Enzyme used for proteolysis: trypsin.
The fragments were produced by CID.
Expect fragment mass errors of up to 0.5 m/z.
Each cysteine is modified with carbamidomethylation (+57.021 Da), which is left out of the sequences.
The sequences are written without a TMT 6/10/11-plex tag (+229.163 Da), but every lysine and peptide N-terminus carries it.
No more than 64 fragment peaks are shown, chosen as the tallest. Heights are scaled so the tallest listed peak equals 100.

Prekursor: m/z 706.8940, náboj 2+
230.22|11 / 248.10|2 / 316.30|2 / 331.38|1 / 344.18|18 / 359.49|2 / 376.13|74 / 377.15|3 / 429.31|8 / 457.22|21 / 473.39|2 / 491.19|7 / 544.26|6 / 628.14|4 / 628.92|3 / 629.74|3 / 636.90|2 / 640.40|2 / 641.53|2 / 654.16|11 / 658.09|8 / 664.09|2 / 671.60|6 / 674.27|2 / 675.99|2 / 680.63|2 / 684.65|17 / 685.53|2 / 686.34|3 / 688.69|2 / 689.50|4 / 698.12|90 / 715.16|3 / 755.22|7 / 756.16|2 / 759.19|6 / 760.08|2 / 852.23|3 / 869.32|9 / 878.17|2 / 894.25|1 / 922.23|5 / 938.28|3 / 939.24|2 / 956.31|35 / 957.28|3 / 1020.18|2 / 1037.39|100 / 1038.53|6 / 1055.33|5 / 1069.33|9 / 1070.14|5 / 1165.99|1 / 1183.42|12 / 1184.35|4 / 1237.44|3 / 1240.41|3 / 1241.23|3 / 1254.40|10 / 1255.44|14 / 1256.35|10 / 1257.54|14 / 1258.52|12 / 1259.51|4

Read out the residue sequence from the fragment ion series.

Neutral mass 1411.773 Da (precursor m/z 706.8940, 2+).

y series, C-terminal end first, starting from the mass of water plus a proton (19.018):
y1 376.13: +357.11 = K(+229.16)
y2 491.19: +115.06 = D
y3 654.16: +162.97 = Y
y4 755.22: +101.06 = T
y5 869.32: +114.10 = N
y6 956.31: +86.99 = S
y7 1069.33: +113.02 = L/I
Last y ion to whole peptide (MH+): 343.45 = N with the terminal +229.16

b ladder, starting at 1.007 for a proton, read from the N-terminus:
b1 344.18: +343.17 = N with the terminal +229.16
b2 457.22: +113.04 = L/I
b3 544.26: +87.04 = S
b4 658.09: +113.83 = N
b5 759.19: +101.10 = T
b6 922.23: +163.04 = Y
b7 1037.39: +115.16 = D
Spacing between the final b ion and MH+ minus water: 357.38 = K(+229.16)

Result: NISNTYDK, 1411.771 Da (calculated). The mass differences alone cannot distinguish L from I.

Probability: 99%
Fragment ions:
| m/z | ion |
|---|---|
| 376.13 | y(1) |
| 491.19 | y(2) |
| 654.16 | y(3) |
| 755.22 | y(4) |
| 869.32 | y(5) |
| 956.31 | y(6) |
| 1069.33 | y(7) |
| 344.18 | b(1) |
| 457.22 | b(2) |
| 544.26 | b(3) |
| 658.09 | b(4) |
| 759.19 | b(5) |
| 922.23 | b(6) |
| 1037.39 | b(7) |
| 852.23 | y(5)-NH3 |
| 938.28 | y(6)-H2O |
| 640.40 | b(4)-H2O |
| 429.31 | a(2) |
| 698.12 | precursor-H2O^2 |
| 377.15 | y(1) M+1 |
| 756.16 | y(4) M+1 |
| 760.08 | b(5) M+1 |
| 957.28 | y(6) M+1 |
| 1038.53 | b(7) M+1 |
| 1070.14 | y(7) M+1 |